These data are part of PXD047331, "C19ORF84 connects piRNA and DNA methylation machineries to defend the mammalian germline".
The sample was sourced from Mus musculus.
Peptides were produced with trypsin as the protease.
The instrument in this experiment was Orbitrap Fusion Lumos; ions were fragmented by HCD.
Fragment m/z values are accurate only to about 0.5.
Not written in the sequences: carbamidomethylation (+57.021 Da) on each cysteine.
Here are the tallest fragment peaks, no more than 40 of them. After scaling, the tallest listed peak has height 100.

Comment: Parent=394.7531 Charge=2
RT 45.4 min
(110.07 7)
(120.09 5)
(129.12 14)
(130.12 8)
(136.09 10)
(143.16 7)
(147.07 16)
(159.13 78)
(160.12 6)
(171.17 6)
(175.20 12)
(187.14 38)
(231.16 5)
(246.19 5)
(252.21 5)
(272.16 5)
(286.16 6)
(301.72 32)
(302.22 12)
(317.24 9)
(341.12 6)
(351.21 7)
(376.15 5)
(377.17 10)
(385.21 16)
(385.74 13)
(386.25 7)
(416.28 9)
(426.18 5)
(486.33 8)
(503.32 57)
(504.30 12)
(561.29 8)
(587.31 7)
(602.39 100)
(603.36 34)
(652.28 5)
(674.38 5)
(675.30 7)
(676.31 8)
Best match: SVVSLKR (confident)
Modified residues: none | Elemental formula: C34H65N11O10 | From protein: Ribosome biogenesis protein SLX9 homolog (Slx9, P58468) | Residues: 76-82 | Organism: Mus musculus | Measured neutral mass: 787.492 Da | Order not shown by the fragments: L5-K6
Annotation: 602.39 y5 | 159.13 a2 | 503.32 y4 | 187.14 b2 | 603.36 y5 isotope | 301.72 y5 2+ | 385.74 prec-H2O 2+ | 175.20 y1 | 504.30 y4 isotope | 416.28 y3 | 351.21 y6 2+ | 252.21 y4 2+